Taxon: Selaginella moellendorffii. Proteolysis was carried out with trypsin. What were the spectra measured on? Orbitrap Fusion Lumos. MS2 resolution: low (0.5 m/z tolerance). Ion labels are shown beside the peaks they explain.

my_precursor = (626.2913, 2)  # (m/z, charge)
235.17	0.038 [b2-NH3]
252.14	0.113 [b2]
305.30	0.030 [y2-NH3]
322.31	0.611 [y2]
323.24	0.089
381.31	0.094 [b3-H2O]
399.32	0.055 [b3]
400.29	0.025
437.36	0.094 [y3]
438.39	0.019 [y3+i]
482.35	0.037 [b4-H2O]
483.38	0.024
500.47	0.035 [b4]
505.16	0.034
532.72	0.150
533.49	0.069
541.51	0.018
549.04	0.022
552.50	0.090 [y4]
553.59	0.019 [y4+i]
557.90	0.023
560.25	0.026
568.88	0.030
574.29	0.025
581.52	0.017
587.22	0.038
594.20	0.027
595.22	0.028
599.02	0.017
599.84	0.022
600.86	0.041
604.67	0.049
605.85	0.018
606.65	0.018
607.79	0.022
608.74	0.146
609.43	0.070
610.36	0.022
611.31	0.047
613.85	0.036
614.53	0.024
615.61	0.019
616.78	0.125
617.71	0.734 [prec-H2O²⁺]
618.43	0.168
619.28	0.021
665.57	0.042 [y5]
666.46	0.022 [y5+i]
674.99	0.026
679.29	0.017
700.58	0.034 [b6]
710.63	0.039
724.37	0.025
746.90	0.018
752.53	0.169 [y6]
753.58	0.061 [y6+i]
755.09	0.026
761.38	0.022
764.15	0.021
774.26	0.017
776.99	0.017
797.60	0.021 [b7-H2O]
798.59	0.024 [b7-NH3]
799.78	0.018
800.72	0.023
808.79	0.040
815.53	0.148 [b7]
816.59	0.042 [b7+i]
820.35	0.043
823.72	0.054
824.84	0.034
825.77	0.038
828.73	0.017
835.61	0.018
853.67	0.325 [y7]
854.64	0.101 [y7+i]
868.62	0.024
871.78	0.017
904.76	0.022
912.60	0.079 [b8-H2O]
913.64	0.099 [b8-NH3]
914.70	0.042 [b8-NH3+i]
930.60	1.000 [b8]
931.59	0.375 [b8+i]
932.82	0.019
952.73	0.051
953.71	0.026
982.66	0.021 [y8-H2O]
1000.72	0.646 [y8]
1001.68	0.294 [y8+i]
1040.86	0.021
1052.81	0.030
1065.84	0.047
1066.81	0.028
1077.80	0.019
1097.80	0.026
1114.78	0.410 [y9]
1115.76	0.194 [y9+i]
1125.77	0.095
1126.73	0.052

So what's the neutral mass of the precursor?
(m/z − 1.00728) × 2 = 1250.568 Da.

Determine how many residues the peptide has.
Number of residues: 10.

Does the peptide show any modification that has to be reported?
No modification to report.

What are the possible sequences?
#1 HNFTSLDDFR (0.99)